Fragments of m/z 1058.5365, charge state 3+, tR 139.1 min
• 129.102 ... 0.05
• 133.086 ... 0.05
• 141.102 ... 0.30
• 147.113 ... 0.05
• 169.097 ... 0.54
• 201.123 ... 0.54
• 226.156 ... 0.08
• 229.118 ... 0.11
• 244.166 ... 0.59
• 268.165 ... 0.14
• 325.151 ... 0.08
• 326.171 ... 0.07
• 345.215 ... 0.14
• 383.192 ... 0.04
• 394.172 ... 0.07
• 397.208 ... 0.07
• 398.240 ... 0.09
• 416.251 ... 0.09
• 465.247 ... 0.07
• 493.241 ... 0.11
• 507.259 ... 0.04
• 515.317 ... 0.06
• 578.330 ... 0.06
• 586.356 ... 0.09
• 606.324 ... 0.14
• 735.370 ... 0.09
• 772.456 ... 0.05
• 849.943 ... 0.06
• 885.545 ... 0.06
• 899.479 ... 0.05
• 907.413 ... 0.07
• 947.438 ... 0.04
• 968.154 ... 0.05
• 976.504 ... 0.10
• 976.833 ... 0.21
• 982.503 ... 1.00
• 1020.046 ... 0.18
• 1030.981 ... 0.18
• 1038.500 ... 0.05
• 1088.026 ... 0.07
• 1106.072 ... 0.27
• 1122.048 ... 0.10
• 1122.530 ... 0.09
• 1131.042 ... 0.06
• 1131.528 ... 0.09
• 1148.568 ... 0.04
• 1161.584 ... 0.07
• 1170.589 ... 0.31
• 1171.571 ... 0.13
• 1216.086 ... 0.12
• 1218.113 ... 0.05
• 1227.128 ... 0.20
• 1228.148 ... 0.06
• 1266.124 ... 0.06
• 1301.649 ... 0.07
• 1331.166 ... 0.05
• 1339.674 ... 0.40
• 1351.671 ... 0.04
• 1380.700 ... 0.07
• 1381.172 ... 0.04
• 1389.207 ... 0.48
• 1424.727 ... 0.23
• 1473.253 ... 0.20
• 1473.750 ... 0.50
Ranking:
* DIPAVN[Ammonia-loss]GAIEGDQIVYRDYTDISVAVATPK: medium, 70%
Observed mass: 3172.588 Da
Peaks accounted for:
• 129.102 ... 0.05 = y1-H2O
• 133.086 ... 0.05 = unknown
• 141.102 ... 0.30 = int(PA-CO)
• 147.113 ... 0.05 = y1
• 169.097 ... 0.54 = int(PA)
• 201.123 ... 0.54 = a2
• 226.156 ... 0.08 = y2-H2O
• 229.118 ... 0.11 = b2
• 244.166 ... 0.59 = y2
• 268.165 ... 0.14 = int(PAV)
• 325.151 ... 0.08 = int(AVN[Ammonia-loss]G)
• 326.171 ... 0.07 = b3
• 345.215 ... 0.14 = y3
• 383.192 ... 0.04 = unknown
• 394.172 ... 0.07 = unknown
• 397.208 ... 0.07 = b4
• 398.240 ... 0.09 = y4-H2O
• 416.251 ... 0.09 = y4
• 465.247 ... 0.07 = unknown
• 493.241 ... 0.11 = int(PAVN[Ammonia-loss]GA)
• 507.259 ... 0.04 = unknown
• 515.317 ... 0.06 = y5
• 578.330 ... 0.06 = unknown
• 586.356 ... 0.09 = y6
• 606.324 ... 0.14 = unknown
• 735.370 ... 0.09 = unknown
• 772.456 ... 0.05 = y8
• 849.943 ... 0.06 = y15++
• 885.545 ... 0.06 = y9
• 899.479 ... 0.05 = y16++
• 907.413 ... 0.07 = unknown
• 947.438 ... 0.04 = unknown
• 968.154 ... 0.05 = unknown
• 976.504 ... 0.10 = unknown
• 976.833 ... 0.21 = unknown
• 982.503 ... 1.00 = y28+++
• 1020.046 ... 0.18 = y18++
• 1030.981 ... 0.18 = unknown
• 1038.500 ... 0.05 = unknown
• 1088.026 ... 0.07 = unknown
• 1106.072 ... 0.27 = y20++
• 1122.048 ... 0.10 = unknown
• 1122.530 ... 0.09 = unknown
• 1131.042 ... 0.06 = unknown
• 1131.528 ... 0.09 = unknown
• 1148.568 ... 0.04 = unknown
• 1161.584 ... 0.07 = y21-H2O++
• 1170.589 ... 0.31 = y21++
• 1171.571 ... 0.13 = unknown
• 1216.086 ... 0.12 = unknown
• 1218.113 ... 0.05 = unknown
• 1227.128 ... 0.20 = y22++
• 1228.148 ... 0.06 = unknown
• 1266.124 ... 0.06 = unknown
• 1301.649 ... 0.07 = unknown
• 1331.166 ... 0.05 = y25-NH3++
• 1339.674 ... 0.40 = y25++
• 1351.671 ... 0.04 = unknown
• 1380.700 ... 0.07 = y26-NH3++
• 1381.172 ... 0.04 = unknown
• 1389.207 ... 0.48 = y26++
• 1424.727 ... 0.23 = y27++
• 1473.253 ... 0.20 = y28++
• 1473.750 ... 0.50 = y28++ 13C

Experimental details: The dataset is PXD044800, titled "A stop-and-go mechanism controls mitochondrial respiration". The biological material was derived from Saccharomyces cerevisiae. Experimental condition: material: mitochondria. Proteins were proteolysed with trypsin. Acquisition was done on Orbitrap Exploris 480.